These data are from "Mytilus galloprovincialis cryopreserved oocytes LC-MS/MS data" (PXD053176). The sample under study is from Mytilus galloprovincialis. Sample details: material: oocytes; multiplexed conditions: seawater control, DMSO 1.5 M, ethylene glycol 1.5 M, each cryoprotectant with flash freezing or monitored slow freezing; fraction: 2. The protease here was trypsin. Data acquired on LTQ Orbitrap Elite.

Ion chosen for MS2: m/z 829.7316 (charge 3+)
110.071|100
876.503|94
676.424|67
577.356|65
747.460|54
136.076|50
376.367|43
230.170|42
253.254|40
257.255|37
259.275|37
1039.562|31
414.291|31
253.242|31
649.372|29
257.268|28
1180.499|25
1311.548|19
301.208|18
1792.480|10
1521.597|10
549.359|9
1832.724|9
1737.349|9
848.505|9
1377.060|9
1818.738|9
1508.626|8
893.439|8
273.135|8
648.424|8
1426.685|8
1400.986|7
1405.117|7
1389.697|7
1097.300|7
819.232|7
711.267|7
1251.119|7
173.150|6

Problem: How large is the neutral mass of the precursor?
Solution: It is 2486.173 Da, since (m/z − 1.00728) × 3 gives that value.

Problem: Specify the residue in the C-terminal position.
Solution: Serine [S].

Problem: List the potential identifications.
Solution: (+229.16)-ALYVAEYHMGDDEDGK(+229.16)ES [firm, 99%]

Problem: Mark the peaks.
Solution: 110.07: Imm-H | 876.50: b6 | 676.42: b4 | 577.36: b3 | 747.46: b5 | 136.08: Imm-Y | 230.17: intact tag | 1039.56: b7 | 414.29: b2 | 649.37: y4 | 1311.55: y10 | 301.21: b1 | 549.36: a3 | 848.51: a6 | 893.44: y6 | 648.42: a4

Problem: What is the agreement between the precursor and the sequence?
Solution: Computed m/z 829.7298, giving +2.1 ppm error.